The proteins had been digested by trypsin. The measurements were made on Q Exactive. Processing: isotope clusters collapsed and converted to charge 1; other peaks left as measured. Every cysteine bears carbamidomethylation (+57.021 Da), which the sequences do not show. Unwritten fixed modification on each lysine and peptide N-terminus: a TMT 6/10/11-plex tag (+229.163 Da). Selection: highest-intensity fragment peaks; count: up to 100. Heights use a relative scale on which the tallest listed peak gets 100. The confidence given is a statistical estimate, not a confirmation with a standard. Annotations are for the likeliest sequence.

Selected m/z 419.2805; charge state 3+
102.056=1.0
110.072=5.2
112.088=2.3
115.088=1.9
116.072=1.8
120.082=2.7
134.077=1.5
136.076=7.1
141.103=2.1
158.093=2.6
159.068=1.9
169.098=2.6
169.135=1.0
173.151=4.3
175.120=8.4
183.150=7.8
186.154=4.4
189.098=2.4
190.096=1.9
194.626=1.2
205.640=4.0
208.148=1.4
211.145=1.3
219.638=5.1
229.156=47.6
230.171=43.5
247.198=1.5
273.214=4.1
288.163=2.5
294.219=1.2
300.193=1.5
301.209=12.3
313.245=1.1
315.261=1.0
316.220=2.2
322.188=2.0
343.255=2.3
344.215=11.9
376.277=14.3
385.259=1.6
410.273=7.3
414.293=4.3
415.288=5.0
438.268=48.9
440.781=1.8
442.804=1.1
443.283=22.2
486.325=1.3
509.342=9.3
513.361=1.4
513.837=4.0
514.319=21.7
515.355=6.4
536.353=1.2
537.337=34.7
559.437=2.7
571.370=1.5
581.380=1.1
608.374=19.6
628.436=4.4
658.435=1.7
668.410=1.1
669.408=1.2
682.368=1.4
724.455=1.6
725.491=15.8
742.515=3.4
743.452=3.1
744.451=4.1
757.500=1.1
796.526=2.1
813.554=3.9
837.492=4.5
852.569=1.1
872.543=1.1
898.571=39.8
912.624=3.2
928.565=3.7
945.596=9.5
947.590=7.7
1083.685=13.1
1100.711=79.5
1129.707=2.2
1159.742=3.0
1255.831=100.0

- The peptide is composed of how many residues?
  The peptide is 7 residues long.

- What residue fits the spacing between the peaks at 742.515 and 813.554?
  The gap equals 71.039 and corresponds to alanine (A), which has a residue mass of 71.037.

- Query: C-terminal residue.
  The residue is lysine (K).

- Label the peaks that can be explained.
  112.088 Imm-R-NH3, 230.171 whole tag, 316.220 a1, 344.215 b1, 376.277 y1, 415.288 a2, 440.781 b6 2+, 443.283 b2, 486.325 a3, 514.319 b3, 515.355 y2-NH3, 628.436 y3-NH3, 724.455 b5, 725.491 y4-NH3, 742.515 y4, 796.526 y5-NH3, 813.554 y5, 912.624 y6, 1255.831 p

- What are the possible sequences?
  1. NVAPIRK, 0.90
2. NVAPLRK, 0.10
Leucine and isoleucine cannot be told apart here.

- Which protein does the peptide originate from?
  Anthranilate phosphoribosyltransferase (trpD, Q0K6I1), residues 164 to 170; number of other genes with the same peptide: 1.

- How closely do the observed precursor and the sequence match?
  Calculated m/z: 419.2799; error: +1.5 ppm.

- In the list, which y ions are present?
  y1, y4, y5 and y6.